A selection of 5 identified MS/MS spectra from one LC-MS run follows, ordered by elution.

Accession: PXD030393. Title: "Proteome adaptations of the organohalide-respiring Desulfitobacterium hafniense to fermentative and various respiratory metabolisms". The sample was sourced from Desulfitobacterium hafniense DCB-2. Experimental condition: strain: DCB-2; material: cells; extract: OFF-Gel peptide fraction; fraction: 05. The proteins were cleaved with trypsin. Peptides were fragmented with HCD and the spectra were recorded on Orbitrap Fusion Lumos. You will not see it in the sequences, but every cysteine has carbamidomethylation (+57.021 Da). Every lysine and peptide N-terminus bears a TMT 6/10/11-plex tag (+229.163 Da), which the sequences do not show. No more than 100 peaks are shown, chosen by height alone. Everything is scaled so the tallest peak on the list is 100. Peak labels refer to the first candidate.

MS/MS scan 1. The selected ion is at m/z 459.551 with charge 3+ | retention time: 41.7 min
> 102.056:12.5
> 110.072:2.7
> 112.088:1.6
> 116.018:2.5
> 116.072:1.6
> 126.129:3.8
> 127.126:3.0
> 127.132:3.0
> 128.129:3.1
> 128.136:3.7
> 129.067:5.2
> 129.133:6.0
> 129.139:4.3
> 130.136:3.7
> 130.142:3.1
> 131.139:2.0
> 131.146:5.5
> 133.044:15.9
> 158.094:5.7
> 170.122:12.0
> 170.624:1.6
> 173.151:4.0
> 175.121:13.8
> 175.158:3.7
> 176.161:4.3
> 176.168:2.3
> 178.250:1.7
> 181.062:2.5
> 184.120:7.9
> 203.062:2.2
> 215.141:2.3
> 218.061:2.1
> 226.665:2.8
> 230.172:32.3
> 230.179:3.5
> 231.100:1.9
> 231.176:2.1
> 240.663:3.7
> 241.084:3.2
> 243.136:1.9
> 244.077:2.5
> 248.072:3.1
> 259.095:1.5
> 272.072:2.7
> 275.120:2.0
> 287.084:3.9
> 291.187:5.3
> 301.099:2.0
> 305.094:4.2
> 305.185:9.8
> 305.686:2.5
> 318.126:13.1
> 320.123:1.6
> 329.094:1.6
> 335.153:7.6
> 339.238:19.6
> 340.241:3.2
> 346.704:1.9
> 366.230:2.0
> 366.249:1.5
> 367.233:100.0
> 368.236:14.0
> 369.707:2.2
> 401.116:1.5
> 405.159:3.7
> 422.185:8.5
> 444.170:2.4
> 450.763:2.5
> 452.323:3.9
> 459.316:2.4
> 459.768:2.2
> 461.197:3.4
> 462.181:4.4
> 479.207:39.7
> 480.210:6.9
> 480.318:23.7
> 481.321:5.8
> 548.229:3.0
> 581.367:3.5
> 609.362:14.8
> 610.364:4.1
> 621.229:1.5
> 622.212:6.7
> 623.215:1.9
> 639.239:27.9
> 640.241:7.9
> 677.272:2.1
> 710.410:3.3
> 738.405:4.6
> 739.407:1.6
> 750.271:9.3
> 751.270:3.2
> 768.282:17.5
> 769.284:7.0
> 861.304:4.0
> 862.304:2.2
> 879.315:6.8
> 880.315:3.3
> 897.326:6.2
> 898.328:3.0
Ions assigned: 367.23 = b1; 479.21 = y4; 230.17 = intact tag; 639.24 = y5; 480.32 = b2; 339.24 = a1; 768.28 = y6; 133.04 = imm C(cam); 609.36 = b3; 368.24 = b1 iso1; 175.12 = y1; 318.13 = y2-NH3; 102.06 = imm E; 305.19 = b3^2+; 750.27 = y6-H2O; 422.19 = y3; 184.12 = b1^2+; 640.24 = y5 iso1; 335.15 = y2; 769.28 = y6 iso1; 480.21 = y4 iso1; 879.32 = y7-H2O; 622.21 = y5-NH3; 897.33 = y7; 129.13 = tag reporter; 481.32 = b2 iso1; 158.09 = y1-NH3; 131.15 = tag reporter; 738.41 = b4; 462.18 = y4-NH3; 129.14 = tag reporter; 305.09 = int CGS; 610.36 = b3 iso1; 287.08 = int CGS-H2O; 452.32 = a2; 126.13 = tag reporter; 130.14 = tag reporter; 405.16 = y3-NH3; 128.14 = tag reporter; 240.66 = b2^2+; 581.37 = a3; 461.20 = y4-H2O; 880.32 = y7-H2O iso1; 710.41 = a4; 241.08 = int EE-H2O; 340.24 = a1 iso1; 751.27 = y6-H2O iso1; 128.13 = tag reporter; 248.07 = int SC; 130.14 = tag reporter; 898.33 = y7 iso1; 127.13 = tag reporter; 127.13 = tag reporter; 110.07 = imm H; 305.69 = b3^2+ iso1; 215.14 = int LE-CO; 369.71 = b4^2+; 218.06 = int CG; 231.18 = intact tag iso1; 131.14 = tag reporter; 243.14 = int LE; 231.10 = y4-H2O^2+; 623.22 = y5-NH3 iso1; 112.09 = imm R-NH3; 739.41 = b4 iso1; 320.12 = y5^2+; 621.23 = y5-H2O; 259.10 = int EE
Proposed sequence: HLEECGSCR
Certainty: 99%
From protein: Zinc-finger domain-containing protein (Dhaf_1113, B8FZU9)
Taxon: Desulfitobacterium hafniense
Precursor neutral mass: 1375.631 Da
Residues whose order the peaks leave open: none

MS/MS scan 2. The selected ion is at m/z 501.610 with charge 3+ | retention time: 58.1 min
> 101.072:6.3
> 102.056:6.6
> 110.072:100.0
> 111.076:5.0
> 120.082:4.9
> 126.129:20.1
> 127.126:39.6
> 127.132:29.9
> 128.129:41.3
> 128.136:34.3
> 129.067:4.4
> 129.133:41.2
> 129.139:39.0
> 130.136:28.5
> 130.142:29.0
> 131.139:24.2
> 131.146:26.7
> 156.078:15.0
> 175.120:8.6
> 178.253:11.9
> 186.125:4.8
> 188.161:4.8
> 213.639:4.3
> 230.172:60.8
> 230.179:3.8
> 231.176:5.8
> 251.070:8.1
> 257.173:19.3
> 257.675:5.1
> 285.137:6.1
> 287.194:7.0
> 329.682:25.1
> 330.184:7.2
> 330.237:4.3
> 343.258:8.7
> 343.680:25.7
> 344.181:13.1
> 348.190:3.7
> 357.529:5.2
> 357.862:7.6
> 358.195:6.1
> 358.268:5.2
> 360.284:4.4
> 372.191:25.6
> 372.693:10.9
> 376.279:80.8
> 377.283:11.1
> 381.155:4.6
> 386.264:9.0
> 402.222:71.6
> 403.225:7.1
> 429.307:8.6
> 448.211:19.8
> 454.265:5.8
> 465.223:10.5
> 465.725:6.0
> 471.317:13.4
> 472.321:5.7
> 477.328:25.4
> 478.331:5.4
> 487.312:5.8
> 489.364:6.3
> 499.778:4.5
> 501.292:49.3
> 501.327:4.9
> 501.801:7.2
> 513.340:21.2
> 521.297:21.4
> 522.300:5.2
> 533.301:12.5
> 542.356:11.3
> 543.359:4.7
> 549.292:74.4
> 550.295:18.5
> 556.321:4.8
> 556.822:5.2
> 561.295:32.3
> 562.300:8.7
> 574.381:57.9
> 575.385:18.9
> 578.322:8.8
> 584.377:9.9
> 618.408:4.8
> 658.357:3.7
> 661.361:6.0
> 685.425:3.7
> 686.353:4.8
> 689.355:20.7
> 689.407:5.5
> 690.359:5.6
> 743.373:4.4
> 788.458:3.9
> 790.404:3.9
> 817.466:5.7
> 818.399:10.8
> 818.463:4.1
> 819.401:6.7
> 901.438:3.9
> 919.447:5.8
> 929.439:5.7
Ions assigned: 110.07 = imm H; 376.28 = y1; 549.29 = b3; 402.22 = b2; 230.17 = intact tag; 574.38 = y3; 128.13 = tag reporter; 129.13 = tag reporter; 127.13 = tag reporter; 129.14 = tag reporter; 128.14 = tag reporter; 127.13 = tag reporter; 130.14 = tag reporter; 130.14 = tag reporter; 131.15 = tag reporter; 343.68 = b4^2+; 372.19 = b5^2+; 477.33 = y2; 131.14 = tag reporter; 521.30 = a3; 126.13 = tag reporter; 575.39 = y3 iso1; 550.30 = b3 iso1; 344.18 = b4^2+ iso1; 377.28 = y1 iso1; 372.69 = b5^2+ iso1; 465.22 = b7^2+; 403.23 = b2 iso1; 287.19 = b1; 101.07 = int GA-CO; 285.14 = int FH; 465.73 = b7^2+ iso1; 231.18 = intact tag iso1; 817.47 = y6; 929.44 = b7; 689.41 = y4; 478.33 = y2 iso1; 522.30 = a3 iso1; 358.27 = y1-H2O; 111.08 = imm H iso1; 120.08 = imm F; 686.35 = b4; 381.16 = int HGAD; 129.07 = int GA; 743.37 = b5; 818.46 = y6 iso1; 658.36 = a4
Proposed sequence: GDFHGADPTK
Certainty: 99%
From protein: P-type Ca(2+) transporter (Dhaf_3915, B8FSE2)
Taxon: Desulfitobacterium hafniense
Precursor neutral mass: 1501.808 Da
Residues whose order the peaks leave open: none

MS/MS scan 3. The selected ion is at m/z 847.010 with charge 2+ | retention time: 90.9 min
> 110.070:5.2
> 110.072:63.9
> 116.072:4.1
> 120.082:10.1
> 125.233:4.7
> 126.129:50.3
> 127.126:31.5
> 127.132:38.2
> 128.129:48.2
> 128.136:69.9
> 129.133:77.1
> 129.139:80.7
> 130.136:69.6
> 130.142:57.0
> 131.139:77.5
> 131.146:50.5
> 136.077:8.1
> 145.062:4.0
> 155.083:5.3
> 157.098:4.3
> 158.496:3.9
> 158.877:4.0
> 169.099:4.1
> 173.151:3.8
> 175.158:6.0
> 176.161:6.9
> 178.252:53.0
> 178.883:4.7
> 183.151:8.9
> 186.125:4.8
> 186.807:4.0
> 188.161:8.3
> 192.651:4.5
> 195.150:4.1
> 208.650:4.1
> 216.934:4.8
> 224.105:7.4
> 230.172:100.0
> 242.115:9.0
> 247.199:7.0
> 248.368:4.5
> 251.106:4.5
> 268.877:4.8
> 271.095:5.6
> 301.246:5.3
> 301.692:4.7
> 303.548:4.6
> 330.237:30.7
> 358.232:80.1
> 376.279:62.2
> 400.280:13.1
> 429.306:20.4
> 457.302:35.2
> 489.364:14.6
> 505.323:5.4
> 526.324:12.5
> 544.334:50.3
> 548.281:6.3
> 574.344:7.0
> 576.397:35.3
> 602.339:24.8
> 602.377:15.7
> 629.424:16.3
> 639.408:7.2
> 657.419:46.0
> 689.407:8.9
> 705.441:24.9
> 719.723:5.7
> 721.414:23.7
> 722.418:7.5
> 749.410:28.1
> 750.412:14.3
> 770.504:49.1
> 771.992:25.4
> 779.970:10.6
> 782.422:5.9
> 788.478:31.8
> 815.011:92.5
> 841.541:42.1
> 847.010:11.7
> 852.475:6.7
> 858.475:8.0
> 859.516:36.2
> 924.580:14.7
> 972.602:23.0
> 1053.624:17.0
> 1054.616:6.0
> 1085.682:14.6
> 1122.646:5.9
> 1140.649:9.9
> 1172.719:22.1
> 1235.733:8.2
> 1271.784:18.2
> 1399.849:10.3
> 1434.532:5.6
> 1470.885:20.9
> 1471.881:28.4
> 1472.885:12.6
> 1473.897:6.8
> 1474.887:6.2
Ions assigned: 230.17 = intact tag; 815.01 = precursor-CH4SO^2+; 129.14 = tag reporter; 358.23 = b1; 131.14 = tag reporter; 129.13 = tag reporter; 128.14 = tag reporter; 130.14 = tag reporter; 376.28 = y1; 130.14 = tag reporter; 131.15 = tag reporter; 126.13 = tag reporter; 544.33 = b3; 770.50 = b5; 128.13 = tag reporter; 657.42 = b4; 841.54 = b6; 127.13 = tag reporter; 859.52 = y6-CH4SO; 576.40 = y3; 457.30 = b2; 788.48 = y5-CH4SO; 127.13 = tag reporter; 330.24 = a1; 705.44 = y4; 972.60 = y7-CH4SO; 1172.72 = y9-CH4SO; 429.31 = a2; 1271.78 = y10-CH4SO; 1053.62 = b8-CH4SO; 629.42 = a4; 924.58 = b7-CH4SO; 1085.68 = y8-CH4SO; 489.36 = y2; 526.32 = b3-H2O; 847.01 = precursor^2+; 1140.65 = b9-CH4SO; 639.41 = b4-H2O; 852.48 = y5
Proposed sequence: QVSLLAM[Oxidation]ESIK
Certainty: 99%
From protein: MOSC domain containing protein (Dhaf_1402, B8FNT3)
Taxon: Desulfitobacterium hafniense
Precursor neutral mass: 1692.005 Da
Residues whose order the peaks leave open: none

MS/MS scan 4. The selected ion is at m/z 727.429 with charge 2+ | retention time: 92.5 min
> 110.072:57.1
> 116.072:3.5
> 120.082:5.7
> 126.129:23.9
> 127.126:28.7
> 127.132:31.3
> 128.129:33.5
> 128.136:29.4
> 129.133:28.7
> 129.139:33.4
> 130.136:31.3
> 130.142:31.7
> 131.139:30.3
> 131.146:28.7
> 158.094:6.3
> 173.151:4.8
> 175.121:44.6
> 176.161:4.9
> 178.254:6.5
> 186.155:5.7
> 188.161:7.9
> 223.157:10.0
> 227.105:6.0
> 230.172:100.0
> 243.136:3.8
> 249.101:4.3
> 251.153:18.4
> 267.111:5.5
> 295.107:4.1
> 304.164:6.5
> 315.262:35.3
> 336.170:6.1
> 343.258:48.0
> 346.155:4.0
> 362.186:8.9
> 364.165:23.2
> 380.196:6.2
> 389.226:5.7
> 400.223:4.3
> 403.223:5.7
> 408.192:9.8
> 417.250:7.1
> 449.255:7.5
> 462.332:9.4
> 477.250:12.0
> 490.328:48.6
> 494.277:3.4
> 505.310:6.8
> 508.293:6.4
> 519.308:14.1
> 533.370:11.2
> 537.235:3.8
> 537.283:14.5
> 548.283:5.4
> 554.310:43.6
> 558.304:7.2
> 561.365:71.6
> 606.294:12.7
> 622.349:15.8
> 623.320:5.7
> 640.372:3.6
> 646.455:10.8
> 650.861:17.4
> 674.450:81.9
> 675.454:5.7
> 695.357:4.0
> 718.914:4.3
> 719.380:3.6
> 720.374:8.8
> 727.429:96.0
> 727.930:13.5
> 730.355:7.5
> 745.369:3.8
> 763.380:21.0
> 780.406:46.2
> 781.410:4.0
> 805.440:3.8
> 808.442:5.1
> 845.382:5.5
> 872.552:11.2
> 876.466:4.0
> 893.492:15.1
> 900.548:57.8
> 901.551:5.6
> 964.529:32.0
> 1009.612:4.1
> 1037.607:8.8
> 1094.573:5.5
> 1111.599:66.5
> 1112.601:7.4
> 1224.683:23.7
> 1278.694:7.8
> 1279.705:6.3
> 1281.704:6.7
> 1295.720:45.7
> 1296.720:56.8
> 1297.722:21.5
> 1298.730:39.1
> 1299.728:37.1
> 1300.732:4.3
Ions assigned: 230.17 = intact tag; 727.43 = precursor^2+; 674.45 = b4; 561.37 = b3; 1111.60 = y9; 900.55 = b6; 110.07 = imm H; 490.33 = b2; 343.26 = b1; 780.41 = y6; 175.12 = y1; 554.31 = y4; 315.26 = a1; 128.13 = tag reporter; 129.14 = tag reporter; 964.53 = y8; 130.14 = tag reporter; 127.13 = tag reporter; 130.14 = tag reporter; 131.14 = tag reporter; 128.14 = tag reporter; 129.13 = tag reporter; 131.15 = tag reporter; 127.13 = tag reporter; 126.13 = tag reporter; 364.17 = int PEH; 763.38 = y6-NH3; 251.15 = int HL; 893.49 = y7; 537.28 = y4-NH3; 519.31 = b7^2+; 727.93 = precursor^2+ iso1; 606.29 = int PEHLE; 477.25 = int LPEH; 872.55 = a6; 533.37 = a3; 646.46 = a4; 223.16 = int HL-CO; 462.33 = a2; 362.19 = int EHL-H2O; 1037.61 = b7; 1112.60 = y9 iso1; 417.25 = y3; 304.16 = y2; 158.09 = y1-NH3; 380.20 = int EHL; 227.11 = int PE; 675.45 = b4 iso1; 120.08 = imm F; 901.55 = b6 iso1; 267.11 = int EH; 1094.57 = y9-NH3; 249.10 = int EH-H2O; 400.22 = y3-NH3; 718.91 = precursor-NH3^2+; 1009.61 = a7; 781.41 = y6 iso1; 346.16 = int PEH-H2O; 876.47 = y7-NH3; 243.14 = int LE; 640.37 = b9^2+
Proposed sequence: LFALPEHLER
Certainty: 99%
From protein: D-amino-acid transaminase (Dhaf_4429, B8FVN2)
Taxon: Desulfitobacterium hafniense
Precursor neutral mass: 1452.843 Da
Residues whose order the peaks leave open: P5-E6

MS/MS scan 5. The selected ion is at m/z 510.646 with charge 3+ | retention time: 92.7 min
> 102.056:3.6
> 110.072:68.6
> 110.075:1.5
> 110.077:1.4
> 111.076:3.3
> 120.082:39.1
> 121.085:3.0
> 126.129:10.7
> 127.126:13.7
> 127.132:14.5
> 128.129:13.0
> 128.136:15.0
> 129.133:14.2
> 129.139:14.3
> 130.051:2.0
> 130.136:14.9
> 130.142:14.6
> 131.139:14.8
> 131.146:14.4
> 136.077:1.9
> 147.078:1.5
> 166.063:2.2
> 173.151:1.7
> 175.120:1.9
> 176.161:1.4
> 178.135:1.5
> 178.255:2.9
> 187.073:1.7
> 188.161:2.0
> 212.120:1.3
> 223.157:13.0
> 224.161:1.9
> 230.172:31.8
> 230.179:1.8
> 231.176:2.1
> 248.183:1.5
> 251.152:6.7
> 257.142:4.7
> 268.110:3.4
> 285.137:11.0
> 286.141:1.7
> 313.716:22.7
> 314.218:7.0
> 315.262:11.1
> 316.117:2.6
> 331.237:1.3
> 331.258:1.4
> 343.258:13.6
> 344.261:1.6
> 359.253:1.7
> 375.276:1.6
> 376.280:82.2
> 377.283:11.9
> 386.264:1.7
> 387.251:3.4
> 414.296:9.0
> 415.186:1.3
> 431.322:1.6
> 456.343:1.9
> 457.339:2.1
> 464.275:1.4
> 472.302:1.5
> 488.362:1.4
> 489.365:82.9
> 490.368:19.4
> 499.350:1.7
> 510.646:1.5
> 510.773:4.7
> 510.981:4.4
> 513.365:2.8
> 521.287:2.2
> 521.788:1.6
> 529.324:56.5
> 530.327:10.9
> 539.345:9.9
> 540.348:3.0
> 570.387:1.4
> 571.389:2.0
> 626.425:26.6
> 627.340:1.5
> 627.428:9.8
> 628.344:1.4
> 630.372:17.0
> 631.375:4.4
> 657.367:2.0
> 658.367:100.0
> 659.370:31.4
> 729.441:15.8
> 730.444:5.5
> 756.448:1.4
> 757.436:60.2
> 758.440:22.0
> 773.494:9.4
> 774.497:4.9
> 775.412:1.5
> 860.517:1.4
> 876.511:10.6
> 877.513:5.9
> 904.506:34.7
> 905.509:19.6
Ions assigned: 658.37 = b4; 489.37 = y2; 376.28 = y1; 110.07 = imm H; 757.44 = b5; 529.32 = b3; 120.08 = imm F; 904.51 = b6; 230.17 = intact tag; 659.37 = b4 iso1; 626.43 = y3; 313.72 = y3^2+; 758.44 = b5 iso1; 905.51 = b6 iso1; 490.37 = y2 iso1; 630.37 = a4; 729.44 = a5; 128.14 = tag reporter; 130.14 = tag reporter; 131.14 = tag reporter; 130.14 = tag reporter; 127.13 = tag reporter; 131.15 = tag reporter; 129.14 = tag reporter; 129.13 = tag reporter; 127.13 = tag reporter; 343.26 = b1; 223.16 = int HI-CO; 128.13 = tag reporter; 377.28 = y1 iso1; 315.26 = a1; 285.14 = int FH; 530.33 = b3 iso1; 126.13 = tag reporter; 876.51 = a6; 627.43 = y3 iso1; 773.49 = y4; 414.30 = b2; 314.22 = y3^2+ iso1; 251.15 = int HI; 877.51 = a6 iso1; 730.44 = a5 iso1; 774.50 = y4 iso1; 257.14 = int FH-CO; 631.38 = a4 iso1; 102.06 = imm E; 387.25 = y4^2+; 111.08 = imm H iso1; 121.09 = imm F iso1; 316.12 = int ADE; 521.29 = b7^2+; 231.18 = intact tag iso1; 224.16 = int HI-CO iso1; 359.25 = y1-NH3; 286.14 = int FH iso1; 187.07 = int AD; 344.26 = b1 iso1; 521.79 = b7^2+ iso1; 510.65 = precursor^3+; 415.19 = int ADEV
Proposed sequence: IADEVFHIK
Certainty: 99%
From protein: GCN5-related N-acetyltransferase (Dhaf_0931, B8FYA7)
Taxon: Desulfitobacterium hafniense
Precursor neutral mass: 1528.916 Da
Residues whose order the peaks leave open: none